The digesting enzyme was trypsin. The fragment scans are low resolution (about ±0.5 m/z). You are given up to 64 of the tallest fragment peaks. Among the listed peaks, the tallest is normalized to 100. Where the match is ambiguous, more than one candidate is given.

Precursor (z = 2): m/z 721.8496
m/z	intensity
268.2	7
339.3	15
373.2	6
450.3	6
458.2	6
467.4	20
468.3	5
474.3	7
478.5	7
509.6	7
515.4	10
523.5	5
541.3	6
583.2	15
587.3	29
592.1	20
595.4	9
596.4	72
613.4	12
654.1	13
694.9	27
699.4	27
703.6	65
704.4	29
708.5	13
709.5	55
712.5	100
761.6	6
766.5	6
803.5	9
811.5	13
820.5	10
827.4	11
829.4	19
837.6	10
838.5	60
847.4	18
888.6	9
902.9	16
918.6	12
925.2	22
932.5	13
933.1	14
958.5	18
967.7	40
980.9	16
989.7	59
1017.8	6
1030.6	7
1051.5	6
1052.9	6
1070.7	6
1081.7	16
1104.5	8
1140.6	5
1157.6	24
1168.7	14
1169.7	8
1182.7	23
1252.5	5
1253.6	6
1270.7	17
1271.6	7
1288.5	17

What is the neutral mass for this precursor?
Computed: 1441.685 Da. Method: (m/z − 1.00728) × 2.

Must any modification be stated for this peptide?
Yes. On the peptide: a heavy SILAC label on K12.

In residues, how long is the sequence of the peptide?
12 residues long.

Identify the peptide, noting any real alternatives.
- EMTNEEIEQAIK[Label:13C(6)15N(2)] | 99%

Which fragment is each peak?
| m/z | ion |
|---|---|
| 268.2 | y2 |
| 339.3 | y3 |
| 450.3 | y4-NH3 |
| 458.2 | b4-H2O |
| 467.4 | y4 |
| 468.3 | y4 isotope |
| 541.3 | y9 2+ |
| 587.3 | b5-H2O |
| 592.1 | y10 2+ |
| 596.4 | y5 |
| 709.5 | y6 |
| 712.5 | precursor-H2O 2+ |
| 820.5 | y7-H2O |
| 829.4 | b7-H2O |
| 838.5 | y7 |
| 847.4 | b7 |
| 958.5 | b8-H2O |
| 967.7 | y8 |
| 1081.7 | y9 |
| 1104.5 | b9 |
| 1157.6 | b10-H2O |
| 1182.7 | y10 |
| 1270.7 | b11-H2O |
| 1288.5 | b11 |